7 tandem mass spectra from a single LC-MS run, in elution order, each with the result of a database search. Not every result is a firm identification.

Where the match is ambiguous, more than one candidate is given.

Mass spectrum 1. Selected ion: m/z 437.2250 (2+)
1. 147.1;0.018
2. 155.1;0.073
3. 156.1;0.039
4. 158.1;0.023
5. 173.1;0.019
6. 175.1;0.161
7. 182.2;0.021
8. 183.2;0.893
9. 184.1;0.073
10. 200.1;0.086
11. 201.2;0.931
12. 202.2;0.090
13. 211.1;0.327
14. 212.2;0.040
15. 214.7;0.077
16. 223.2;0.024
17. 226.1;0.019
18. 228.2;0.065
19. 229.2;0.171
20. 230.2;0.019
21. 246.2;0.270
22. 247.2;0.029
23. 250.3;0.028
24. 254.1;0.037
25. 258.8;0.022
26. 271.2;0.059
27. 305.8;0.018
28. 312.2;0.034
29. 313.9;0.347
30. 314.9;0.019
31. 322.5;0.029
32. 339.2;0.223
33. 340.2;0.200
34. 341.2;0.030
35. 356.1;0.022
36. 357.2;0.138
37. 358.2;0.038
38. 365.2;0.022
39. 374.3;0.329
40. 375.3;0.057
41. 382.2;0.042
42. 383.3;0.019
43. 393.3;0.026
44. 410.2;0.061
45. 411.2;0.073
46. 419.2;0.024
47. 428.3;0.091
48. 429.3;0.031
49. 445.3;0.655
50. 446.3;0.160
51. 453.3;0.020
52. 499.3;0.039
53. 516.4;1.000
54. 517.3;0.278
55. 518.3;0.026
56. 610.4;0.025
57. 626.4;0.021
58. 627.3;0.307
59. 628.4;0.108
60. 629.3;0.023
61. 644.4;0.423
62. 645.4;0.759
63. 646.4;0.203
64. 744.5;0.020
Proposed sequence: EVQ(deam)AAQAR [85%]; else EVQAAQ(deam)AR [5%]
The fragments leave the site open.
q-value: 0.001
Marked peaks for the leading candidate:
1. 147.1;0.018 = unknown
2. 155.1;0.073 = unknown
3. 156.1;0.039 = unknown
4. 158.1;0.023 = unknown
5. 173.1;0.019 = unknown
6. 175.1;0.161 = y1
7. 182.2;0.021 = unknown
8. 183.2;0.893 = unknown
9. 184.1;0.073 = unknown
10. 200.1;0.086 = unknown
11. 201.2;0.931 = a2
12. 202.2;0.090 = unknown
13. 211.1;0.327 = b2-H2O
14. 212.2;0.040 = unknown
15. 214.7;0.077 = unknown
16. 223.2;0.024 = y4 2+
17. 226.1;0.019 = unknown
18. 228.2;0.065 = y2-H2O
19. 229.2;0.171 = b2
20. 230.2;0.019 = unknown
21. 246.2;0.270 = y2
22. 247.2;0.029 = unknown
23. 250.3;0.028 = unknown
24. 254.1;0.037 = unknown
25. 258.8;0.022 = unknown
26. 271.2;0.059 = unknown
27. 305.8;0.018 = unknown
28. 312.2;0.034 = unknown
29. 313.9;0.347 = unknown
30. 314.9;0.019 = unknown
31. 322.5;0.029 = unknown
32. 339.2;0.223 = unknown
33. 340.2;0.200 = unknown
34. 341.2;0.030 = unknown
35. 356.1;0.022 = unknown
36. 357.2;0.138 = y3-NH3
37. 358.2;0.038 = b3
38. 365.2;0.022 = unknown
39. 374.3;0.329 = y3
40. 375.3;0.057 = y3 13C
41. 382.2;0.042 = unknown
42. 383.3;0.019 = unknown
43. 393.3;0.026 = unknown
44. 410.2;0.061 = unknown
45. 411.2;0.073 = b4-H2O
46. 419.2;0.024 = unknown
47. 428.3;0.091 = unknown
48. 429.3;0.031 = unknown
49. 445.3;0.655 = y4
50. 446.3;0.160 = y4 13C
51. 453.3;0.020 = unknown
52. 499.3;0.039 = y5-NH3
53. 516.4;1.000 = y5
54. 517.3;0.278 = y5 13C
55. 518.3;0.026 = unknown
56. 610.4;0.025 = b6-H2O
57. 626.4;0.021 = unknown
58. 627.3;0.307 = unknown
59. 628.4;0.108 = unknown
60. 629.3;0.023 = unknown
61. 644.4;0.423 = unknown
62. 645.4;0.759 = y6
63. 646.4;0.203 = y6 13C
64. 744.5;0.020 = y7

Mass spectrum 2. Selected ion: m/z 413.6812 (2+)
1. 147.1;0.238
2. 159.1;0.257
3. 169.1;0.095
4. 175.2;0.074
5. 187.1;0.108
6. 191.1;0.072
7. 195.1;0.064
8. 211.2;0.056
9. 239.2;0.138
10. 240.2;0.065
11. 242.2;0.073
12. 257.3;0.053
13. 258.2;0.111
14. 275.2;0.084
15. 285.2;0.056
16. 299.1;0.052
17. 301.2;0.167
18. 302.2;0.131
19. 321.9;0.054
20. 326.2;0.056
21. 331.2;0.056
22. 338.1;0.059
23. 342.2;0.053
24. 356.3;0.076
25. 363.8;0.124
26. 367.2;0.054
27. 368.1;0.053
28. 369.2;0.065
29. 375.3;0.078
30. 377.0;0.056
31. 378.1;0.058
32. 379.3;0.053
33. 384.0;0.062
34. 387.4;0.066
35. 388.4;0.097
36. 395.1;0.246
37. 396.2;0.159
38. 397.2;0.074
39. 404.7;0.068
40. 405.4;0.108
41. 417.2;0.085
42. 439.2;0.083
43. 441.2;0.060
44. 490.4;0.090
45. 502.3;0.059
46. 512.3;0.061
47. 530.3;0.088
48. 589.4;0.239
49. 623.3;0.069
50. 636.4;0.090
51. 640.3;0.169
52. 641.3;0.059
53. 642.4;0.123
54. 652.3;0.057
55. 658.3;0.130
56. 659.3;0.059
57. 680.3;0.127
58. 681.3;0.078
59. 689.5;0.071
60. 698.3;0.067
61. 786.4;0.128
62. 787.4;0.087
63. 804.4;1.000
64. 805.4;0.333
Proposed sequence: DADDLQK with a sodium ion in place of a proton (+21.982 Da) (unlocalised) [90%]
Marked peaks:
1. 147.1;0.238 = y1
2. 159.1;0.257 = a2
3. 169.1;0.095 = b2-H2O
4. 175.2;0.074 = unknown
5. 187.1;0.108 = b2
6. 191.1;0.072 = unknown
7. 195.1;0.064 = unknown
8. 211.2;0.056 = unknown
9. 239.2;0.138 = unknown
10. 240.2;0.065 = unknown
11. 242.2;0.073 = unknown
12. 257.3;0.053 = y2-H2O
13. 258.2;0.111 = y2-NH3
14. 275.2;0.084 = y2
15. 285.2;0.056 = unknown
16. 299.1;0.052 = unknown
17. 301.2;0.167 = unknown
18. 302.2;0.131 = unknown
19. 321.9;0.054 = unknown
20. 326.2;0.056 = unknown
21. 331.2;0.056 = unknown
22. 338.1;0.059 = unknown
23. 342.2;0.053 = unknown
24. 356.3;0.076 = unknown
25. 363.8;0.124 = unknown
26. 367.2;0.054 = unknown
27. 368.1;0.053 = unknown
28. 369.2;0.065 = unknown
29. 375.3;0.078 = unknown
30. 377.0;0.056 = unknown
31. 378.1;0.058 = unknown
32. 379.3;0.053 = unknown
33. 384.0;0.062 = unknown
34. 387.4;0.066 = unknown
35. 388.4;0.097 = y3
36. 395.1;0.246 = unknown
37. 396.2;0.159 = unknown
38. 397.2;0.074 = unknown
39. 404.7;0.068 = unknown
40. 405.4;0.108 = unknown
41. 417.2;0.085 = unknown
42. 439.2;0.083 = b4
43. 441.2;0.060 = unknown
44. 490.4;0.090 = unknown
45. 502.3;0.059 = unknown
46. 512.3;0.061 = unknown
47. 530.3;0.088 = unknown
48. 589.4;0.239 = unknown
49. 623.3;0.069 = y5-NH3
50. 636.4;0.090 = unknown
51. 640.3;0.169 = y5
52. 641.3;0.059 = y5 13C
53. 642.4;0.123 = unknown
54. 652.3;0.057 = a6
55. 658.3;0.130 = unknown
56. 659.3;0.059 = unknown
57. 680.3;0.127 = b6
58. 681.3;0.078 = unknown
59. 689.5;0.071 = unknown
60. 698.3;0.067 = unknown
61. 786.4;0.128 = unknown
62. 787.4;0.087 = unknown
63. 804.4;1.000 = unknown
64. 805.4;0.333 = unknown

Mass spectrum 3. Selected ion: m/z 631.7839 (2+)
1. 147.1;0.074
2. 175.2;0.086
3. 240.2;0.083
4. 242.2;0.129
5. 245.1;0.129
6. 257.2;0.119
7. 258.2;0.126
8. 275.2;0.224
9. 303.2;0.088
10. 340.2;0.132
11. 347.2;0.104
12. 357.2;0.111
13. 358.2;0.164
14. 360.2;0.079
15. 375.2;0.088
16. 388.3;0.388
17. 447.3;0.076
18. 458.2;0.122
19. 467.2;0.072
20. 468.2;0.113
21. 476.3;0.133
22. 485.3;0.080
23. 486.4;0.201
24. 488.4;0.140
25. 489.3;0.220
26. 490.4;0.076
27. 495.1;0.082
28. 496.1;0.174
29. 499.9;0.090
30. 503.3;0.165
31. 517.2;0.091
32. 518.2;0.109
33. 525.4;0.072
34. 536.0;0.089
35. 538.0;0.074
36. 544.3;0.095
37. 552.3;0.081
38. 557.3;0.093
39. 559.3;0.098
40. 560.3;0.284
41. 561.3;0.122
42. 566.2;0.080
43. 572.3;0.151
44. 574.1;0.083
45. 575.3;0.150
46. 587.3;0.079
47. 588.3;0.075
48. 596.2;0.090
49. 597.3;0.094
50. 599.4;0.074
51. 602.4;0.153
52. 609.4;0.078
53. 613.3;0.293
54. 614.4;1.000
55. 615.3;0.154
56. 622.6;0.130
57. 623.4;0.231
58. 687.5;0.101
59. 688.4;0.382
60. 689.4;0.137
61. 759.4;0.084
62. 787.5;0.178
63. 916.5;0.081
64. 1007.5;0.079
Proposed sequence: SGSDEVQAGQ(deam)QR [65%]; else SGSDEVQ(deam)AGQQR [20%]; else SGSDEVQAGQQ(deam)R [10%]
The fragments leave the site open.
Marked peaks for the leading candidate:
1. 147.1;0.074 = unknown
2. 175.2;0.086 = y1
3. 240.2;0.083 = unknown
4. 242.2;0.129 = unknown
5. 245.1;0.129 = unknown
6. 257.2;0.119 = unknown
7. 258.2;0.126 = unknown
8. 275.2;0.224 = unknown
9. 303.2;0.088 = y2
10. 340.2;0.132 = unknown
11. 347.2;0.104 = b4
12. 357.2;0.111 = unknown
13. 358.2;0.164 = unknown
14. 360.2;0.079 = unknown
15. 375.2;0.088 = unknown
16. 388.3;0.388 = unknown
17. 447.3;0.076 = unknown
18. 458.2;0.122 = b5-H2O
19. 467.2;0.072 = unknown
20. 468.2;0.113 = unknown
21. 476.3;0.133 = b5
22. 485.3;0.080 = unknown
23. 486.4;0.201 = unknown
24. 488.4;0.140 = unknown
25. 489.3;0.220 = y4
26. 490.4;0.076 = y4 13C
27. 495.1;0.082 = unknown
28. 496.1;0.174 = unknown
29. 499.9;0.090 = unknown
30. 503.3;0.165 = unknown
31. 517.2;0.091 = unknown
32. 518.2;0.109 = unknown
33. 525.4;0.072 = unknown
34. 536.0;0.089 = unknown
35. 538.0;0.074 = unknown
36. 544.3;0.095 = unknown
37. 552.3;0.081 = unknown
38. 557.3;0.093 = b6-H2O
39. 559.3;0.098 = unknown
40. 560.3;0.284 = y5
41. 561.3;0.122 = y5 13C
42. 566.2;0.080 = unknown
43. 572.3;0.151 = unknown
44. 574.1;0.083 = unknown
45. 575.3;0.150 = b6
46. 587.3;0.079 = unknown
47. 588.3;0.075 = unknown
48. 596.2;0.090 = unknown
49. 597.3;0.094 = unknown
50. 599.4;0.074 = unknown
51. 602.4;0.153 = unknown
52. 609.4;0.078 = unknown
53. 613.3;0.293 = unknown
54. 614.4;1.000 = unknown
55. 615.3;0.154 = unknown
56. 622.6;0.130 = unknown
57. 623.4;0.231 = unknown
58. 687.5;0.101 = unknown
59. 688.4;0.382 = y6
60. 689.4;0.137 = y6 13C
61. 759.4;0.084 = unknown
62. 787.5;0.178 = y7
63. 916.5;0.081 = y8
64. 1007.5;0.079 = unknown

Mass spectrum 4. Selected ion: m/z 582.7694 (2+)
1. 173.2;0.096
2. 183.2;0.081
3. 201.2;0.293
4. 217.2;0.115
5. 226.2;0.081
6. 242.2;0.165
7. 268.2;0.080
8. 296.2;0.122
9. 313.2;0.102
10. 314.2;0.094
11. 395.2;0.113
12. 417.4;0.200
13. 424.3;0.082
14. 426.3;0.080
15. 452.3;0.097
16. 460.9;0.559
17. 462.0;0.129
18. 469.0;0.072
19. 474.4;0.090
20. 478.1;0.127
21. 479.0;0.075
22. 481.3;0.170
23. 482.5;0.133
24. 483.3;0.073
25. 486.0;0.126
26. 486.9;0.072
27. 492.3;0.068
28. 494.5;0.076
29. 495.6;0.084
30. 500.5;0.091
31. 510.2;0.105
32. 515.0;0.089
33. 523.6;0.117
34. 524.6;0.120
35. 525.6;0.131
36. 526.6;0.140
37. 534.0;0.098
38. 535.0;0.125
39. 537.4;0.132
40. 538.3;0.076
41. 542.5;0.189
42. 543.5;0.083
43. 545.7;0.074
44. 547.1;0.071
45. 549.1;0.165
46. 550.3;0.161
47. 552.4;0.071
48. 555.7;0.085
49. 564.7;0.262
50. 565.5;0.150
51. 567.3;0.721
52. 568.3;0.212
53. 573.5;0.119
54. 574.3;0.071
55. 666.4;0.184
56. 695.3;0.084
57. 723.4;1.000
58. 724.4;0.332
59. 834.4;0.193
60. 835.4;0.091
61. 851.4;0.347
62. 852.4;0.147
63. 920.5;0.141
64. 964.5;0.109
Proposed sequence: EALQGVGDM(diox)GR [85%]; else another sequence or form [15%]
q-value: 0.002
Marked peaks:
1. 173.2;0.096 = a2
2. 183.2;0.081 = b2-H2O
3. 201.2;0.293 = b2
4. 217.2;0.115 = unknown
5. 226.2;0.081 = unknown
6. 242.2;0.165 = unknown
7. 268.2;0.080 = unknown
8. 296.2;0.122 = b3-H2O
9. 313.2;0.102 = unknown
10. 314.2;0.094 = b3
11. 395.2;0.113 = y3
12. 417.4;0.200 = unknown
13. 424.3;0.082 = b4-H2O
14. 426.3;0.080 = y8 2+
15. 452.3;0.097 = unknown
16. 460.9;0.559 = unknown
17. 462.0;0.129 = unknown
18. 469.0;0.072 = unknown
19. 474.4;0.090 = unknown
20. 478.1;0.127 = unknown
21. 479.0;0.075 = unknown
22. 481.3;0.170 = b5-H2O
23. 482.5;0.133 = unknown
24. 483.3;0.073 = unknown
25. 486.0;0.126 = unknown
26. 486.9;0.072 = unknown
27. 492.3;0.068 = y4-H2O
28. 494.5;0.076 = unknown
29. 495.6;0.084 = unknown
30. 500.5;0.091 = unknown
31. 510.2;0.105 = y4
32. 515.0;0.089 = unknown
33. 523.6;0.117 = unknown
34. 524.6;0.120 = unknown
35. 525.6;0.131 = unknown
36. 526.6;0.140 = unknown
37. 534.0;0.098 = unknown
38. 535.0;0.125 = unknown
39. 537.4;0.132 = unknown
40. 538.3;0.076 = unknown
41. 542.5;0.189 = unknown
42. 543.5;0.083 = unknown
43. 545.7;0.074 = unknown
44. 547.1;0.071 = unknown
45. 549.1;0.165 = unknown
46. 550.3;0.161 = unknown
47. 552.4;0.071 = unknown
48. 555.7;0.085 = unknown
49. 564.7;0.262 = unknown
50. 565.5;0.150 = unknown
51. 567.3;0.721 = y5
52. 568.3;0.212 = y5 13C
53. 573.5;0.119 = unknown
54. 574.3;0.071 = unknown
55. 666.4;0.184 = y6
56. 695.3;0.084 = unknown
57. 723.4;1.000 = y7
58. 724.4;0.332 = y7 13C
59. 834.4;0.193 = y8-NH3
60. 835.4;0.091 = y8-NH3 13C
61. 851.4;0.347 = y8
62. 852.4;0.147 = y8 13C
63. 920.5;0.141 = unknown
64. 964.5;0.109 = y9

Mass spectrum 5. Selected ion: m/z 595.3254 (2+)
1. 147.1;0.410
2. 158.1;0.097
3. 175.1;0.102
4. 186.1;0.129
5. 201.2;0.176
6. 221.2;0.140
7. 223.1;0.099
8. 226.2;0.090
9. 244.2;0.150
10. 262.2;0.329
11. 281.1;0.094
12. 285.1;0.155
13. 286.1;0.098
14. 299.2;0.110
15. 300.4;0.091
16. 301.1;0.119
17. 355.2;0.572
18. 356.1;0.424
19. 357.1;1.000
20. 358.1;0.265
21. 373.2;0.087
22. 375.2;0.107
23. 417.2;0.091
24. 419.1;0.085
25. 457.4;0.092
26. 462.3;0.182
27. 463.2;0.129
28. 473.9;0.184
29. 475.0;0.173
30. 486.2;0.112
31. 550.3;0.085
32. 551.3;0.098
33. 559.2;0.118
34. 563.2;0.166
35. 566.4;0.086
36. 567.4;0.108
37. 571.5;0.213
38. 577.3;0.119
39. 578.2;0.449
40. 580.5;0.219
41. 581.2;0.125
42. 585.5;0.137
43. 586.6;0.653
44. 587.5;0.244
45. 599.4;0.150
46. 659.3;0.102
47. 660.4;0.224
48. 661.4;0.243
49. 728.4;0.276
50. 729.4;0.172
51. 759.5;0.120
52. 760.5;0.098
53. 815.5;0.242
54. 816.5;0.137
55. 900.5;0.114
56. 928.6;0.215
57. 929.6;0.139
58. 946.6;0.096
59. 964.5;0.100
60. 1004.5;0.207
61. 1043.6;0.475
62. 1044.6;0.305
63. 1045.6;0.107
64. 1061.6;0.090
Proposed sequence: RSELLESLN(deam)K [99%]
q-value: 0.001
Marked peaks:
1. 147.1;0.410 = y1
2. 158.1;0.097 = unknown
3. 175.1;0.102 = unknown
4. 186.1;0.129 = unknown
5. 201.2;0.176 = unknown
6. 221.2;0.140 = unknown
7. 223.1;0.099 = unknown
8. 226.2;0.090 = b2-H2O
9. 244.2;0.150 = b2
10. 262.2;0.329 = y2
11. 281.1;0.094 = unknown
12. 285.1;0.155 = unknown
13. 286.1;0.098 = unknown
14. 299.2;0.110 = unknown
15. 300.4;0.091 = unknown
16. 301.1;0.119 = unknown
17. 355.2;0.572 = b3-H2O
18. 356.1;0.424 = unknown
19. 357.1;1.000 = unknown
20. 358.1;0.265 = unknown
21. 373.2;0.087 = b3
22. 375.2;0.107 = y3
23. 417.2;0.091 = unknown
24. 419.1;0.085 = unknown
25. 457.4;0.092 = unknown
26. 462.3;0.182 = y4
27. 463.2;0.129 = unknown
28. 473.9;0.184 = y8 2+
29. 475.0;0.173 = unknown
30. 486.2;0.112 = b4
31. 550.3;0.085 = unknown
32. 551.3;0.098 = unknown
33. 559.2;0.118 = unknown
34. 563.2;0.166 = unknown
35. 566.4;0.086 = unknown
36. 567.4;0.108 = unknown
37. 571.5;0.213 = unknown
38. 577.3;0.119 = unknown
39. 578.2;0.449 = unknown
40. 580.5;0.219 = unknown
41. 581.2;0.125 = unknown
42. 585.5;0.137 = unknown
43. 586.6;0.653 = prec-H2O 2+
44. 587.5;0.244 = unknown
45. 599.4;0.150 = b5
46. 659.3;0.102 = unknown
47. 660.4;0.224 = unknown
48. 661.4;0.243 = unknown
49. 728.4;0.276 = b6
50. 729.4;0.172 = unknown
51. 759.5;0.120 = unknown
52. 760.5;0.098 = unknown
53. 815.5;0.242 = b7
54. 816.5;0.137 = b7 13C
55. 900.5;0.114 = unknown
56. 928.6;0.215 = b8
57. 929.6;0.139 = b8 13C
58. 946.6;0.096 = y8
59. 964.5;0.100 = unknown
60. 1004.5;0.207 = unknown
61. 1043.6;0.475 = b9
62. 1044.6;0.305 = b9 13C
63. 1045.6;0.107 = unknown
64. 1061.6;0.090 = unknown

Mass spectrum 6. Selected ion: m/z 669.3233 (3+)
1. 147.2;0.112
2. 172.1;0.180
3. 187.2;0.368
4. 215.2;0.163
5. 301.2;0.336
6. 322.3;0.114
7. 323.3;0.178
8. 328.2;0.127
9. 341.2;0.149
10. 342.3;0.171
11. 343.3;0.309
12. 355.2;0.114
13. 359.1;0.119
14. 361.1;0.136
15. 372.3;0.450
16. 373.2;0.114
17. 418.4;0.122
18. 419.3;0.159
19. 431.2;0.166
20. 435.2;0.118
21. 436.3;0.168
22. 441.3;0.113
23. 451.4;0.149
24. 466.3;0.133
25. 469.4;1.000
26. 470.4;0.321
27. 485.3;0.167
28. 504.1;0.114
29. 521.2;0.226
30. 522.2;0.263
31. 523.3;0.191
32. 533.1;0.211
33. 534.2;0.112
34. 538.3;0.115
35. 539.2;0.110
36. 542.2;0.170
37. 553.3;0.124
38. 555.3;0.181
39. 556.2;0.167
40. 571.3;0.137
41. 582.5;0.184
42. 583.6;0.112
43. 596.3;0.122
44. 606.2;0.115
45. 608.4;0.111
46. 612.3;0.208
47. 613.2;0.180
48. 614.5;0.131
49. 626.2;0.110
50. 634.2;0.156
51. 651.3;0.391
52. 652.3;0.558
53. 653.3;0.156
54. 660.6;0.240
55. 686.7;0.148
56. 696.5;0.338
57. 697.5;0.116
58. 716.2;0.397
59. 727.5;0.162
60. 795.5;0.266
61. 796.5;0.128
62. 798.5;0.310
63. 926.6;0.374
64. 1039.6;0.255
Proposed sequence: TLDM(ox)ENFNTEVNIPPGAK [90%]
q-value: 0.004
Marked peaks:
1. 147.2;0.112 = y1
2. 172.1;0.180 = unknown
3. 187.2;0.368 = a2
4. 215.2;0.163 = b2
5. 301.2;0.336 = unknown
6. 322.3;0.114 = unknown
7. 323.3;0.178 = unknown
8. 328.2;0.127 = unknown
9. 341.2;0.149 = unknown
10. 342.3;0.171 = unknown
11. 343.3;0.309 = unknown
12. 355.2;0.114 = y4-NH3
13. 359.1;0.119 = unknown
14. 361.1;0.136 = unknown
15. 372.3;0.450 = y4
16. 373.2;0.114 = y4 13C
17. 418.4;0.122 = unknown
18. 419.3;0.159 = unknown
19. 431.2;0.166 = unknown
20. 435.2;0.118 = unknown
21. 436.3;0.168 = unknown
22. 441.3;0.113 = unknown
23. 451.4;0.149 = unknown
24. 466.3;0.133 = unknown
25. 469.4;1.000 = y5
26. 470.4;0.321 = y5 13C
27. 485.3;0.167 = unknown
28. 504.1;0.114 = unknown
29. 521.2;0.226 = unknown
30. 522.2;0.263 = unknown
31. 523.3;0.191 = unknown
32. 533.1;0.211 = unknown
33. 534.2;0.112 = unknown
34. 538.3;0.115 = unknown
35. 539.2;0.110 = unknown
36. 542.2;0.170 = unknown
37. 553.3;0.124 = unknown
38. 555.3;0.181 = unknown
39. 556.2;0.167 = unknown
40. 571.3;0.137 = unknown
41. 582.5;0.184 = y6
42. 583.6;0.112 = unknown
43. 596.3;0.122 = unknown
44. 606.2;0.115 = b5 or b10 2+
45. 608.4;0.111 = unknown
46. 612.3;0.208 = unknown
47. 613.2;0.180 = unknown
48. 614.5;0.131 = unknown
49. 626.2;0.110 = unknown
50. 634.2;0.156 = unknown
51. 651.3;0.391 = unknown
52. 652.3;0.558 = unknown
53. 653.3;0.156 = unknown
54. 660.6;0.240 = unknown
55. 686.7;0.148 = unknown
56. 696.5;0.338 = y7
57. 697.5;0.116 = y7 13C
58. 716.2;0.397 = unknown
59. 727.5;0.162 = unknown
60. 795.5;0.266 = y8
61. 796.5;0.128 = y8 13C
62. 798.5;0.310 = unknown
63. 926.6;0.374 = unknown
64. 1039.6;0.255 = unknown

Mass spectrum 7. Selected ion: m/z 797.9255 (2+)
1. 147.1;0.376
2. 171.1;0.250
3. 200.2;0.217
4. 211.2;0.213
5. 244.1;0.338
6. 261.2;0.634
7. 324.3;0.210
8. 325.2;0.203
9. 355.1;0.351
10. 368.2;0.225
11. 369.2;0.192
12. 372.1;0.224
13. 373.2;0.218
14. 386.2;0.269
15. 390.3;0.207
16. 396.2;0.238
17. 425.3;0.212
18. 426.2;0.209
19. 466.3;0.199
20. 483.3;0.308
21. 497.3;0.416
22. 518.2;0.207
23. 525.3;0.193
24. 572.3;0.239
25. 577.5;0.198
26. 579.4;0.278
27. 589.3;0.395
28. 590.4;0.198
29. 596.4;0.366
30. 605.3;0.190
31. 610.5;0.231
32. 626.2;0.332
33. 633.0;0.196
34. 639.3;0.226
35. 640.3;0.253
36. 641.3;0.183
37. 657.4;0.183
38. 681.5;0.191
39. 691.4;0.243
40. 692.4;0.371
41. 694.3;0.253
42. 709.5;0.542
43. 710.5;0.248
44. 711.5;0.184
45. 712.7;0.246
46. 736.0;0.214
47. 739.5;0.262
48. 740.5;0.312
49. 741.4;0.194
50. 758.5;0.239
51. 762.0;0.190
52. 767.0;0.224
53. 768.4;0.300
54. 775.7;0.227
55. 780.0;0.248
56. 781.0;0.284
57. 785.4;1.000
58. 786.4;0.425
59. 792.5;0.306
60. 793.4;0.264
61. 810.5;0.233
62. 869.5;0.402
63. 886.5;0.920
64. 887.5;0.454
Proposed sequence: VATNPIITPVAQENQ [99%]
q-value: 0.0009
Marked peaks:
1. 147.1;0.376 = y1
2. 171.1;0.250 = b2
3. 200.2;0.217 = unknown
4. 211.2;0.213 = unknown
5. 244.1;0.338 = a3
6. 261.2;0.634 = y2
7. 324.3;0.210 = unknown
8. 325.2;0.203 = unknown
9. 355.1;0.351 = unknown
10. 368.2;0.225 = b4-H2O
11. 369.2;0.192 = unknown
12. 372.1;0.224 = unknown
13. 373.2;0.218 = unknown
14. 386.2;0.269 = b4
15. 390.3;0.207 = y3
16. 396.2;0.238 = unknown
17. 425.3;0.212 = unknown
18. 426.2;0.209 = unknown
19. 466.3;0.199 = b5-NH3
20. 483.3;0.308 = b5
21. 497.3;0.416 = unknown
22. 518.2;0.207 = y4
23. 525.3;0.193 = unknown
24. 572.3;0.239 = unknown
25. 577.5;0.198 = unknown
26. 579.4;0.278 = b6-NH3
27. 589.3;0.395 = y5
28. 590.4;0.198 = y5 13C
29. 596.4;0.366 = b6
30. 605.3;0.190 = unknown
31. 610.5;0.231 = unknown
32. 626.2;0.332 = unknown
33. 633.0;0.196 = unknown
34. 639.3;0.226 = unknown
35. 640.3;0.253 = unknown
36. 641.3;0.183 = unknown
37. 657.4;0.183 = unknown
38. 681.5;0.191 = a7
39. 691.4;0.243 = b7-H2O
40. 692.4;0.371 = b7-NH3
41. 694.3;0.253 = unknown
42. 709.5;0.542 = b7
43. 710.5;0.248 = b7 13C
44. 711.5;0.184 = unknown
45. 712.7;0.246 = unknown
46. 736.0;0.214 = unknown
47. 739.5;0.262 = unknown
48. 740.5;0.312 = unknown
49. 741.4;0.194 = unknown
50. 758.5;0.239 = unknown
51. 762.0;0.190 = unknown
52. 767.0;0.224 = unknown
53. 768.4;0.300 = y7-NH3
54. 775.7;0.227 = unknown
55. 780.0;0.248 = unknown
56. 781.0;0.284 = unknown
57. 785.4;1.000 = y7
58. 786.4;0.425 = y7 13C
59. 792.5;0.306 = b8-H2O
60. 793.4;0.264 = unknown
61. 810.5;0.233 = b8
62. 869.5;0.402 = unknown
63. 886.5;0.920 = y8
64. 887.5;0.454 = y8 13C

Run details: Cleaved with trypsin. Spectra from Orbitrap Fusion Lumos, fragmentation method HCD. Expect fragment mass errors of up to 0.5 m/z.